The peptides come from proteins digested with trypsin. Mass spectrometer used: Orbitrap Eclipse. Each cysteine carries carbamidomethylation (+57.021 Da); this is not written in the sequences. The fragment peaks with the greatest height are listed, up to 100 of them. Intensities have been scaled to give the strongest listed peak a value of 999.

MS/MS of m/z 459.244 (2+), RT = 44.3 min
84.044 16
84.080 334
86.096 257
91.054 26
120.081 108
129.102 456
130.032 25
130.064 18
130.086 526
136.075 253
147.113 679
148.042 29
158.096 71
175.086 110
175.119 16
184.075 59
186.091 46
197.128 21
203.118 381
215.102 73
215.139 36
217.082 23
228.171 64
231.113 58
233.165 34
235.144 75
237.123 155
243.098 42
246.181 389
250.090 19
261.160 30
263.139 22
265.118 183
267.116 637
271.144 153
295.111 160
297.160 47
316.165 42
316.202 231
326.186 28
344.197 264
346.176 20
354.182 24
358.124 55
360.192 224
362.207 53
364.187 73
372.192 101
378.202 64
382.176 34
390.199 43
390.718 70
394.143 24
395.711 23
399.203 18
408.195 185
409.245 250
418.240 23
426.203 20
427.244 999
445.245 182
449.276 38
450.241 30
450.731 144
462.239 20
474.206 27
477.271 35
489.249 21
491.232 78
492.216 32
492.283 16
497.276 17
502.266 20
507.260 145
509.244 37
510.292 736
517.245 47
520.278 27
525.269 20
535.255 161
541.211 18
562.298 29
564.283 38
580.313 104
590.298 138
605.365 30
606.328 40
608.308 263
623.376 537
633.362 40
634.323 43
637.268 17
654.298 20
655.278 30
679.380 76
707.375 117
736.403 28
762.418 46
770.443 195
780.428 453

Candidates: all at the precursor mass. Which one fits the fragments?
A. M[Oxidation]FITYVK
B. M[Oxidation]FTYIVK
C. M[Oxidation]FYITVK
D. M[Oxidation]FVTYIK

Answer: A
Totals of matched b and y ions: 9 for A, 5 for B, 5 for C and 4 for D.

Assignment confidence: 99%
Ion assignments: 84.080 imm. K-NH3, 86.096 imm. L/I, 120.081 imm. F, 129.102 y1-H2O, 130.086 y1-NH3, 136.075 imm. Y, 147.113 y1, 197.128 int IT-H2O, 215.139 int IT, 228.171 y2-H2O, 231.113 b2-CH4SO, 233.165 int FI-CO, 235.144 int YV-CO, 237.123 int TY-CO, 246.181 y2, 261.160 int FI, 263.139 int YV, 265.118 int TY, 267.116 a2, 295.111 b2, 344.197 b3-CH4SO, 346.176 int TYV-H2O, 360.192 int ITY-H2O, 362.207 int FIT, 364.187 int TYV, 378.202 int ITY, 408.195 b3, 409.245 y3, 427.244 precursor-CH4SO^2, 445.245 b4-CH4SO, 450.241 precursor-H2O^2, 450.731 precursor-NH3^2, 477.271 int ITYV, 491.232 b4-H2O, 492.283 y4-H2O, 509.244 b4, 510.292 y4, 525.269 int FITY, 605.365 y5-H2O, 608.308 b5-CH4SO, 623.376 y5, 654.298 b5-H2O, 707.375 b6-CH4SO, 770.443 y6